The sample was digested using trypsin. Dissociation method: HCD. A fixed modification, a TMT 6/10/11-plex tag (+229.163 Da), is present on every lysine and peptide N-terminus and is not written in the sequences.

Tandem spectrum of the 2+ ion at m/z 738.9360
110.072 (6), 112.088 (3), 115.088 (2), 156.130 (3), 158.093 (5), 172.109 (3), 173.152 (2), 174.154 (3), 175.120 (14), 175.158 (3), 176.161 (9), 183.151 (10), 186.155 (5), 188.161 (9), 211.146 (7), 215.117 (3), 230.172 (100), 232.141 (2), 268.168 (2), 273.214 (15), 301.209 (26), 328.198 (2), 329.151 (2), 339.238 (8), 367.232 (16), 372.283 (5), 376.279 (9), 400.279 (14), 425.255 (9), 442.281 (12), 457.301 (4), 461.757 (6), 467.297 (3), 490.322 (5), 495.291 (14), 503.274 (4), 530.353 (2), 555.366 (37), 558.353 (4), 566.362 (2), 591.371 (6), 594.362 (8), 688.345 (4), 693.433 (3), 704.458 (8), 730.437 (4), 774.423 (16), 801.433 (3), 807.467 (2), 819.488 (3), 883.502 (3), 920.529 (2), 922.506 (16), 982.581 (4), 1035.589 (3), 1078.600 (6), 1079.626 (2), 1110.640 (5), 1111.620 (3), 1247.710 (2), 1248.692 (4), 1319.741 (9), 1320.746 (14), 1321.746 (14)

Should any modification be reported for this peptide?
No, nothing to report.

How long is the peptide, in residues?
It contains 11 residues.

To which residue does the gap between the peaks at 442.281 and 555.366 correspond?
The observed gap, 113.085, agrees with the residue mass of leucine or isoleucine (L/I), 113.084.

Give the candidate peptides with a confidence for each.
HQVVNDLPLGR [confident]

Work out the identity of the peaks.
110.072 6 Imm-H
112.088 3 Imm-R-NH3
115.088 2 ?
156.130 3 ?
158.093 5 y1-NH3
172.109 3 ?
173.152 2 ?
174.154 3 ?
175.120 14 y1
175.158 3 ?
176.161 9 ?
183.151 10 ?
186.155 5 ?
188.161 9 ?
211.146 7 ?
215.117 3 y2-NH3
230.172 100 whole tag
232.141 2 y2
268.168 2 internal PLG
273.214 15 ?
301.209 26 ?
328.198 2 y3-NH3
329.151 2 internal VND
339.238 8 a1
367.232 16 b1
372.283 5 ?
376.279 9 ?
400.279 14 ?
425.255 9 y4-NH3
442.281 12 y4
457.301 4 ?
461.757 6 b6 2+
467.297 3 a2
490.322 5 ?
495.291 14 b2
503.274 4 ?
530.353 2 ?
555.366 37 y5
558.353 4 ?
566.362 2 a3
591.371 6 ?
594.362 8 b3
688.345 4 ?
693.433 3 b4
704.458 8 ?
730.437 4 ?
774.423 16 ?
801.433 3 ?
807.467 2 b5
819.488 3 ?
883.502 3 y8
920.529 2 ?
922.506 16 b6
982.581 4 y9
1035.589 3 b7
1078.600 6 ?
1079.626 2 ?
1110.640 5 y10
1111.620 3 ?
1247.710 2 ?
1248.692 4 ?
1319.741 9 ?
1320.746 14 ?
1321.746 14 ?